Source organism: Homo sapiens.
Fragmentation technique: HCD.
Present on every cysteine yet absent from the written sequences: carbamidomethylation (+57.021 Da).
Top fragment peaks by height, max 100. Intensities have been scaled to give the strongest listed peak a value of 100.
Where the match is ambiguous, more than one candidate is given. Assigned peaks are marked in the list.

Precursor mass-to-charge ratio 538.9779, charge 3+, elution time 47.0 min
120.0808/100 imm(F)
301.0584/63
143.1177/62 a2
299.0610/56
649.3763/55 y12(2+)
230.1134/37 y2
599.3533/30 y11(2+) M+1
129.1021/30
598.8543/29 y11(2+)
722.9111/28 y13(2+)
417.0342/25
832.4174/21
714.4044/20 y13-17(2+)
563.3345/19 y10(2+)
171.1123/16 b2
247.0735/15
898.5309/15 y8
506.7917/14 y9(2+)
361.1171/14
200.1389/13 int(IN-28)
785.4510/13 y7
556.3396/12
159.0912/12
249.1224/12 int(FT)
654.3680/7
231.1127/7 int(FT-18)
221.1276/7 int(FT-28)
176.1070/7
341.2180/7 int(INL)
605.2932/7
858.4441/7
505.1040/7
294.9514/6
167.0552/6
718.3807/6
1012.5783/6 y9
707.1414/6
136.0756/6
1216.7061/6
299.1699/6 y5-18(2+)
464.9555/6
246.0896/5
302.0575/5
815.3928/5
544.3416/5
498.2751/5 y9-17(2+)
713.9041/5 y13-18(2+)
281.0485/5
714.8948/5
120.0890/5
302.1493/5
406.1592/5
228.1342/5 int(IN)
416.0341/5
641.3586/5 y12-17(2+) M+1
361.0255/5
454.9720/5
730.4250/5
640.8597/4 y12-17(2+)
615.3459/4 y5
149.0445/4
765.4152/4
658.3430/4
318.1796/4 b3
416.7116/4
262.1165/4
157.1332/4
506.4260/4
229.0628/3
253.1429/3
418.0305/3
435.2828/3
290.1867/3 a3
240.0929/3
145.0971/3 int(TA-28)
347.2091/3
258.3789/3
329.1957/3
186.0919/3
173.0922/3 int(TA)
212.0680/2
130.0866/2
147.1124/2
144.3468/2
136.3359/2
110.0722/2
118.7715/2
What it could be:
1. GLFTAINLGLKKEPN (confident, 99%)
Mods: none; Error: -1.4 ppm; Intensity explained: 54%